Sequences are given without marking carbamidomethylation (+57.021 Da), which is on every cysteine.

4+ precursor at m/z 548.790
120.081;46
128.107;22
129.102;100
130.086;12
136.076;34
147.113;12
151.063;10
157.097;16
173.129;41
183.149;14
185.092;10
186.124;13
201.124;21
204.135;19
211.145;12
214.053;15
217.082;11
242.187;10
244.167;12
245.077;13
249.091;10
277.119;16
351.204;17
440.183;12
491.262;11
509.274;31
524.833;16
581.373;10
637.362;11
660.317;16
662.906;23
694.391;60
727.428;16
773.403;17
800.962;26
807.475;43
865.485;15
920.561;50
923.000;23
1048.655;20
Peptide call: VTM(ox)NEFEYLKLLGKGTFGK with an M+1 precursor - 90%
Mods: oxidation on M3
Monoisotopic mass: 2190.1395 Da
Share of listed intensity explained: 77%
Observed mass: 2191.131 Da (M+1 peak)
Order not fixed by the main ion series: V1-T2, M3-N4, G13-K14, G15-T16
What each peak is: 120.08 = Imm-F, 129.10 = y1-H2O, 130.09 = y1-NH3, 136.08 = Imm-Y, 147.11 = y1, 173.13 = a2, 186.12 = y2-H2O, 201.12 = b2, 204.14 = y2, 242.19 = LK internal, 249.09 = TM(ox) internal, 277.12 = EF internal, 351.20 = y3, 440.18 = FEY internal, 491.26 = y5-H2O, 509.27 = y5, 524.83 = y10(2+), 581.37 = y11(2+), 662.91 = y12(2+), 694.39 = y7, 727.43 = y13(2+), 800.96 = y14(2+), 807.48 = y8, 865.49 = y15(2+), 920.56 = y9, 1048.66 = y10

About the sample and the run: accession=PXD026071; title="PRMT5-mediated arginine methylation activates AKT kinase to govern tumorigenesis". The sample was sourced from Homo sapiens. Conditions of this sample: strain: HEK293T; material: cells; genotype: HA-AKT1 overexpression; time: 48 h post transfection; extract: HA immunoprecipitation, AKT1 gel band. Digested with trypsin. Setup: Orbitrap Fusion Lumos, HCD.